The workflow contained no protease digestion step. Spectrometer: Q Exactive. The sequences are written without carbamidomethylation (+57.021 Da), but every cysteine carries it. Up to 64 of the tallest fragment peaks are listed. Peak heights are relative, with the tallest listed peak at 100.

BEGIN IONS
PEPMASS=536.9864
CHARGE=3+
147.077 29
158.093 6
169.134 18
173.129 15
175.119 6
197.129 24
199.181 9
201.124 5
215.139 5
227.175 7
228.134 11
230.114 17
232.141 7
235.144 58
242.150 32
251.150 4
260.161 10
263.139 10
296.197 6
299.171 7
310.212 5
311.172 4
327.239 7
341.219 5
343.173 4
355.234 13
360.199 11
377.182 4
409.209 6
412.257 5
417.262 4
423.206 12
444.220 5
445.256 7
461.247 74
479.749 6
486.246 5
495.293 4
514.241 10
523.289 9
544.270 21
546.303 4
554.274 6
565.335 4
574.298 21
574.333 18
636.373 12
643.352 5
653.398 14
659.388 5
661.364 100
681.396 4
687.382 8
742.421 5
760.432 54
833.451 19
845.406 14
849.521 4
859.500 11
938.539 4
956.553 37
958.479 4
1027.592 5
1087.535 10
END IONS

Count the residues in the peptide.
Its length is 16 residues.

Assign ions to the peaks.
158.093 (y1-NH3), 169.134 (PV-CO internal), 173.129 (SI-CO internal), 175.119 (y1), 197.129 (PV internal), 199.181 (LL-CO internal), 201.124 (SI internal), 215.139 (IT internal), 227.175 (LL internal), 228.134 (LN internal), 230.114 (TQ internal), 232.141 (y2), 242.150 (b3), 296.197 (PVV internal), 299.171 (LNA internal), 327.239 (a4), 341.219 (LLN internal), 343.173 (y3-NH3), 355.234 (b4), 360.199 (y3), 412.257 (LLNA internal), 444.220 (y4-NH3), 461.247 (y4), 565.335 (b6-NH3), 574.333 (y5), 636.373 (b7-NH3), 643.352 (y6-H2O), 653.398 (b7), 661.364 (y6), 742.421 (y7-H2O), 760.432 (y7), 849.521 (b9), 859.500 (y8), 938.539 (y9-H2O), 956.553 (y9), 1027.592 (y10)

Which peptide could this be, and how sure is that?
GALLLNAPVVSITQGR, near certain

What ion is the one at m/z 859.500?
m/z 859.500 corresponds to y8, i.e. the last 8 residues (VVSITQGR), charge 1+.